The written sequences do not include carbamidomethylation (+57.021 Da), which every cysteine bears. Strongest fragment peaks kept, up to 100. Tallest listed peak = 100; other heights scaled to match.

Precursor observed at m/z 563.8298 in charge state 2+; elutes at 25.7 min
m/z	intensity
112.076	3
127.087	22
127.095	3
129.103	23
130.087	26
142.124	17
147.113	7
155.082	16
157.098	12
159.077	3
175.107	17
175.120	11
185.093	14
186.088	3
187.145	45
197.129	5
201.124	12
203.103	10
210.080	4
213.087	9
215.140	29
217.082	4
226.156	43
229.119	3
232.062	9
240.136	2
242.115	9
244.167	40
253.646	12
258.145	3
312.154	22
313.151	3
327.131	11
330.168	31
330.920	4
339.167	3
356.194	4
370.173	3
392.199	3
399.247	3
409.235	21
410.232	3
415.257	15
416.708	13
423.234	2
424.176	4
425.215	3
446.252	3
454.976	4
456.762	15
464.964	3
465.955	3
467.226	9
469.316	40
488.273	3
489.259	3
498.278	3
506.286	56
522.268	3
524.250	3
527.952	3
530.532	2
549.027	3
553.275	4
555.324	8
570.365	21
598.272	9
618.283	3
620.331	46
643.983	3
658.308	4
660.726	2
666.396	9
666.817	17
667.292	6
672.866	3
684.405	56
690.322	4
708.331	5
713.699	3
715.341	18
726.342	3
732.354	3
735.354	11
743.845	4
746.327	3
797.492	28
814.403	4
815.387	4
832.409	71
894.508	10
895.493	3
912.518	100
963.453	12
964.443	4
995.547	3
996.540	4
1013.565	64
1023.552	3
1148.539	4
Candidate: ITDINTPKPK
Confidence in the match: confident
Molecular formula: C50H87N13O16; Error: +5.0 ppm; Bonds covered: 8 of 9; Protein: Neprilysin (MME, P08473); Location: 10-19; Organism: Homo sapiens; Order not shown by the fragments: P7-K8
Interpreted peaks: 129.103 y1-H2O | 130.087 y1-NH3 | 147.113 y1 | 187.145 a2 | 197.129 b2-H2O | 201.124 internal-DI-CO | 215.140 b2 | 217.082 internal-TD | 226.156 y2-H2O | 229.119 internal-DI | 244.167 y2 | 312.154 b3-H2O | 313.151 internal-NTP | 330.168 b3 | 399.247 y7^2 | 456.762 y8^2 | 469.316 y4 | 498.278 y9-H2O^2 | 570.365 y5 | 666.396 y6-H2O | 684.405 y6 | 797.492 y7 | 894.508 y8-H2O | 895.493 y8-NH3 | 912.518 y8 | 995.547 y9-H2O | 996.540 y9-NH3 | 1013.565 y9

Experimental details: Taxonomy: Homo sapiens. Fragmentation = HCD.